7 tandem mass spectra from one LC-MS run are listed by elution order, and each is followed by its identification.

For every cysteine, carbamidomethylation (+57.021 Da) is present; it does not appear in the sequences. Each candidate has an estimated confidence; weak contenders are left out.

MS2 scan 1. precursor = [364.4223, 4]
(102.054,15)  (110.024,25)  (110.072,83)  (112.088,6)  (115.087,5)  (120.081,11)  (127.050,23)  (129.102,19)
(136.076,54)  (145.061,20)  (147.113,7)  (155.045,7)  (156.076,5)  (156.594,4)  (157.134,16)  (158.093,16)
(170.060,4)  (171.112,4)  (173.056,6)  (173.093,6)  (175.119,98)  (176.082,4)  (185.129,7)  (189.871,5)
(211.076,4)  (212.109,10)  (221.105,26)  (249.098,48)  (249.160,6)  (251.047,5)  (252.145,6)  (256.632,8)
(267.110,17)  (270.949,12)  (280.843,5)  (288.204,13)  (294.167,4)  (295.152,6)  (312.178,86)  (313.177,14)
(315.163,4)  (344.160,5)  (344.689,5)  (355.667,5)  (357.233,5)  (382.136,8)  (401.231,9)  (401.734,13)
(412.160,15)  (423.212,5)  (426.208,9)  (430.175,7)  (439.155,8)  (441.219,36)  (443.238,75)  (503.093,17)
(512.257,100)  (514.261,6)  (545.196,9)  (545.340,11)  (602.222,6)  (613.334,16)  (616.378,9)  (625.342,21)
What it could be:
1. DGDEHYILAEHR [secure]
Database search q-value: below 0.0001
Ion assignments: 102.054: immonium E; 110.072: immonium H; 112.088: immonium R-NH3; 136.076: immonium Y; 145.061: a2; 155.045: b2-H2O; 156.594: y2^2+; 157.134: internal LA-CO; 158.093: y1-NH3; 173.056: b2; 175.119: y1; 185.129: internal LA; 212.109: y3-H2O^2+; 249.098: internal EH-H2O; 256.632: y4^2+; 267.110: internal EH; 294.167: y2-H2O; 295.152: y2-NH3; 312.178: y2; 313.177: y5^2+; 382.136: internal DEH; 412.160: internal EHY-H2O; 423.212: y3-H2O; 430.175: internal EHY; 439.155: internal GDEH; 441.219: y3; 512.257: y4; 545.196: internal DEHY; 625.342: y5

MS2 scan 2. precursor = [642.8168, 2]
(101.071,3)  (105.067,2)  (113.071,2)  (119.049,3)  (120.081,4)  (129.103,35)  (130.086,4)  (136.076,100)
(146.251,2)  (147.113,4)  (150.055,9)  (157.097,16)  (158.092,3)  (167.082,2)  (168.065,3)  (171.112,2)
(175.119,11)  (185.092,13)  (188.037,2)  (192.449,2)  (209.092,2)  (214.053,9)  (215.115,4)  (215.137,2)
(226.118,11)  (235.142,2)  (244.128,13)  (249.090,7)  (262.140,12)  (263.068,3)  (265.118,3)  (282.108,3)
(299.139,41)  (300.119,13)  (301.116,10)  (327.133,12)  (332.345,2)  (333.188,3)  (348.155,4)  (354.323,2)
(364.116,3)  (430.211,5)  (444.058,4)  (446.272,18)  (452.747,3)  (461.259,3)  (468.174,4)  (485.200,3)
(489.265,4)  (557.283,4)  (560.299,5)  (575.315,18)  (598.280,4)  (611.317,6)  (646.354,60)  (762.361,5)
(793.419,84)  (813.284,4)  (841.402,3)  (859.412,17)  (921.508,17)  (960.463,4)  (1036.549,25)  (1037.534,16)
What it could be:
1. TM[+15.9949]DKFAELTGR [secure]
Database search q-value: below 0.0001
Ion assignments: 120.081: immonium F; 158.092: y1-NH3; 175.119: y1; 185.092: b2-CH4SO; 215.115: y2-NH3; 249.090: b2; 300.119: b3-CH4SO; 333.188: y3; 348.155: internal FAE; 364.116: b3; 446.272: y4; 452.747: y8-NH3^2+; 461.259: y8^2+; 575.315: y5; 646.354: y6; 793.419: y7; 921.508: y8; 1036.549: y9
Probably co-isolated: YYTPSDANIDK/2 at m/z 643.80, with 147.113: y1; 262.140: y2; 327.133: b2; 489.265: y4; 560.299: y5; 762.361: y7; 859.412: y8; 960.463: y9

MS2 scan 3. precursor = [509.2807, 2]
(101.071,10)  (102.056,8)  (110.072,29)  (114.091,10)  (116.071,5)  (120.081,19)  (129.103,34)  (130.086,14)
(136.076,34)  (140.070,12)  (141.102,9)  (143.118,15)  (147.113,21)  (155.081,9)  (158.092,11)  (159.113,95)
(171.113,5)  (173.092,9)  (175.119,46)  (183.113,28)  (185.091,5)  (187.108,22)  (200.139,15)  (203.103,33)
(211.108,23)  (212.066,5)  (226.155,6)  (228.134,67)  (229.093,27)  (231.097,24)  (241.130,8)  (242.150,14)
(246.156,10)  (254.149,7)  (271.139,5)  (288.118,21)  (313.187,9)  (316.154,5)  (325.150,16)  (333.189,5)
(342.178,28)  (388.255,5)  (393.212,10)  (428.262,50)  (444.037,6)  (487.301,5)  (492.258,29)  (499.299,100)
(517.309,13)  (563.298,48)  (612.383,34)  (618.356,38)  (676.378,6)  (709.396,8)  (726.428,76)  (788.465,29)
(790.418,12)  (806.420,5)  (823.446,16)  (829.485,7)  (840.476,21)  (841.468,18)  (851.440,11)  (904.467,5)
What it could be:
1. INNLAGLM[+15.9949]R [secure]
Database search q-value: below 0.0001
Ion assignments: 158.092: y1-NH3; 175.119: y1; 200.139: a2; 211.108: b2-NH3; 228.134: b2; 242.150: internal LAG; 325.150: b3-NH3; 342.178: b3; 428.262: y4-CH4SO; 492.258: y4; 499.299: y5-CH4SO; 563.298: y5; 612.383: y6-CH4SO; 676.378: y6; 726.428: y7-CH4SO; 790.418: y7; 904.467: y8

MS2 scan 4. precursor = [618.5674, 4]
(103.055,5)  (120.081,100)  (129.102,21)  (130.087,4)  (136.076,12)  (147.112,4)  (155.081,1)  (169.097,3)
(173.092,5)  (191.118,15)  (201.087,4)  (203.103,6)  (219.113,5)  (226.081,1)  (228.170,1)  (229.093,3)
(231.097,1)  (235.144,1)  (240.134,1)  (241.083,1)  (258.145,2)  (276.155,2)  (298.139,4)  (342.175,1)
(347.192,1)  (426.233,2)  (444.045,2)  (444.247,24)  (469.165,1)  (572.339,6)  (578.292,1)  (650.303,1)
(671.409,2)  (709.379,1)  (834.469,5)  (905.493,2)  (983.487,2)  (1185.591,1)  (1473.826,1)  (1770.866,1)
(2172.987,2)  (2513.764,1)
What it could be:
1. FAEENNLVKDKDYAYVKPAEK [probable]
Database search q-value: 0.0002
Ion assignments: 120.081: immonium F; 129.102: y1-H2O; 130.087: y1-NH3; 136.076: immonium Y; 147.112: y1; 169.097: internal PA; 173.092: internal AE-CO; 191.118: a2; 201.087: internal AE; 219.113: b2; 228.170: internal VK; 229.093: internal NN; 258.145: y2-H2O; 276.155: y2; 298.139: internal PAE; 342.175: internal NNL; 347.192: y3; 426.233: y4-H2O; 444.247: y4; 572.339: y5; 671.409: y6; 834.469: y7; 905.493: y8

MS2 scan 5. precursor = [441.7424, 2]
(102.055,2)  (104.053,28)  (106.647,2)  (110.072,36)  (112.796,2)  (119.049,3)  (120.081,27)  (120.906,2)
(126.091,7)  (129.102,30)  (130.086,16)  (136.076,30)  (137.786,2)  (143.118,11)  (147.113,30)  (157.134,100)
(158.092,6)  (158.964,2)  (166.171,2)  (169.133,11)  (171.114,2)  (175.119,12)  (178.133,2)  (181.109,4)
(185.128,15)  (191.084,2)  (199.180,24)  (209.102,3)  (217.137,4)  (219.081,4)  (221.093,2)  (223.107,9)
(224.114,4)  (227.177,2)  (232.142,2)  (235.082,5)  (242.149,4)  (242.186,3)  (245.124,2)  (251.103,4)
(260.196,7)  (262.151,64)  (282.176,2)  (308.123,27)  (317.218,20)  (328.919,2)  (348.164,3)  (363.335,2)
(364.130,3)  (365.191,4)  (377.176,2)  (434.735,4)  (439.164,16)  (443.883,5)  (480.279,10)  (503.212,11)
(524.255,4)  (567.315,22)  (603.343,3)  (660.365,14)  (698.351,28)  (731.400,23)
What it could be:
1. ALMSYGIK [secure]
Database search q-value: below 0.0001
Ion assignments: 104.053: immonium M; 129.102: y1-H2O; 130.086: y1-NH3; 136.076: immonium Y; 143.118: internal GI-CO; 147.113: y1; 157.134: a2; 171.114: internal GI; 185.128: b2; 191.084: internal MS-CO; 219.081: internal MS; 221.093: internal YG; 223.107: internal SY-CO; 242.186: y2-H2O; 251.103: internal SY; 260.196: y2; 308.123: internal SYG; 317.218: y3; 439.164: internal MSYG; 480.279: y4; 567.315: y5; 698.351: y6
Probably co-isolated: ILINHAGIIDSR/3 at m/z 441.26, with 175.119: y1; 227.177: b2; 262.151: y2; 377.176: y3; 603.343: y5; 660.365: y6; 731.400: y7

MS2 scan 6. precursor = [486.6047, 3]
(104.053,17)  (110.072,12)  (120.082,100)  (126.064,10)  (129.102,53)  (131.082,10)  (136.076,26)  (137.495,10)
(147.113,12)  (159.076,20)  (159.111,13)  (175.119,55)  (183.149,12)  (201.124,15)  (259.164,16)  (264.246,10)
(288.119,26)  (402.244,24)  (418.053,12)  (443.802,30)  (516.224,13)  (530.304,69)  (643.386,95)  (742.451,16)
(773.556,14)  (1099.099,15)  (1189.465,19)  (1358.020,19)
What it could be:
1. TGEIDLSVIQNIR [secure]
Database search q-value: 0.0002
Ion assignments: 131.082: a2; 159.076: b2; 175.119: y1; 201.124: internal LS; 288.119: b3; 402.244: y3; 516.224: b5; 530.304: y4; 643.386: y5; 742.451: y6

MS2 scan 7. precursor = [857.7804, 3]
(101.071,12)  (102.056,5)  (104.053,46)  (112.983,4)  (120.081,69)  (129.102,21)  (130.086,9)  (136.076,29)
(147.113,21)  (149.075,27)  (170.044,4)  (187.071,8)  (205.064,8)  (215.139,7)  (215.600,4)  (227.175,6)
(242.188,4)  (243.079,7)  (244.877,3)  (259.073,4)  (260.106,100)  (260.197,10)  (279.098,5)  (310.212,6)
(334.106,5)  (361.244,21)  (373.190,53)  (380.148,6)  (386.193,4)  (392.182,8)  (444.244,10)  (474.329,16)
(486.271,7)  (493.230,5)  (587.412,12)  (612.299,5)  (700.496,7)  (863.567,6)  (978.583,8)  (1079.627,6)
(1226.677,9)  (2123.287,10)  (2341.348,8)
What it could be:
1. MQLINGNQM[+15.9949]GELFTDYILLTLK [secure]
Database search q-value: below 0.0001
Ion assignments: 101.071: immonium Q; 102.056: immonium E; 104.053: immonium M; 120.081: immonium F; 129.102: y1-H2O; 130.086: y1-NH3; 136.076: immonium Y; 147.113: y1; 187.071: internal GE; 205.064: internal M[+15.9949]G; 215.139: internal LT; 227.175: internal LI; 242.188: y2-H2O; 243.079: b2-NH3; 260.106: b2; 260.197: y2; 279.098: internal DY; 334.106: internal M[+15.9949]GE; 361.244: y3; 373.190: b3; 380.148: internal TDY; 392.182: internal DYI; 474.329: y4; 486.271: b4; 493.230: internal TDYI; 587.412: y5; 700.496: y6; 863.567: y7; 978.583: y8; 1079.627: y9

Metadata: Sample conditions: material: cell pellet. The protease here was trypsin. Acquisition instrument: Q Exactive.